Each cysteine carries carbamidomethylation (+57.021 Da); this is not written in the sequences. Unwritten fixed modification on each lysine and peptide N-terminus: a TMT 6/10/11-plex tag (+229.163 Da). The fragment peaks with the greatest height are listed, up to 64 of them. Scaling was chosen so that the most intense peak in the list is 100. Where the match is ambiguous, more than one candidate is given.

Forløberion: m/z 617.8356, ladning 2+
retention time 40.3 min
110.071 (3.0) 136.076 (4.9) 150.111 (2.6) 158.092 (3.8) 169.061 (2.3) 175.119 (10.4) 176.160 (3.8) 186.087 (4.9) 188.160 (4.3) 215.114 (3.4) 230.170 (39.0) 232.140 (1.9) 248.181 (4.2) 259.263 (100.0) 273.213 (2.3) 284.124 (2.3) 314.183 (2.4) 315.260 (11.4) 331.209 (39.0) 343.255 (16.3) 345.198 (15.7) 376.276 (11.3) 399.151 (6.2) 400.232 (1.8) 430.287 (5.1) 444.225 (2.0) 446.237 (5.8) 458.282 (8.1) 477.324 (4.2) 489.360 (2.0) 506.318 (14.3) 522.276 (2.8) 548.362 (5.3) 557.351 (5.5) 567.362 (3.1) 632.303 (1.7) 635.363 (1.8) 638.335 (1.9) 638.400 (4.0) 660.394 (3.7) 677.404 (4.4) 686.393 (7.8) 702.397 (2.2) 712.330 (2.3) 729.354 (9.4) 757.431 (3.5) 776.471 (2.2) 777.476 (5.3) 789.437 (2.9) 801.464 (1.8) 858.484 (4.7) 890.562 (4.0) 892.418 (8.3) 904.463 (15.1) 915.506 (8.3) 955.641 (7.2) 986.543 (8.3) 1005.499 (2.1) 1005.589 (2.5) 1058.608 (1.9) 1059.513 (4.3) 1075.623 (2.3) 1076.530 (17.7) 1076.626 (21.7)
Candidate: IYPGEN[+0.9840]VGR [99%]
Mods: deamidation on N6
Molecular formula: C52[13C]4H88N13[15N]O17
Calculated monoisotopic mass: 1233.6556 Da
Error: +0.8 ppm
Share of listed intensity explained: 39%
Bond coverage: 8 of 8
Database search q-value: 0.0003
Protein match: Large ribosomal subunit protein bL27 (rpmA, P05657)
Position in protein: 53-61
Protein's organism: Bacillus subtilis
Precursor neutral mass: 1233.657 Da
What each peak is:
136.076	immonium Y
158.092	y1-NH3+
175.119	y1+
215.114	y2-NH3+
230.170	tag ion
232.140	y2+
284.124	int. PGE
314.183	y3-NH3+
315.260	a1+
331.209	y3+
343.255	b1+
399.151	int. PGEN[+0.9840]
446.237	y4+
506.318	b2+
632.303	y6+
660.394	b4+
712.330	y7-NH3+
729.354	y7+
789.437	b5+
892.418	y8+
904.463	b6+

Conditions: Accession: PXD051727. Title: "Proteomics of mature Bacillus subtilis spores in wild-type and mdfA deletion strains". Organism: Bacillus subtilis PY79. Proteolysis was carried out with trypsin. Instrument: Orbitrap Fusion.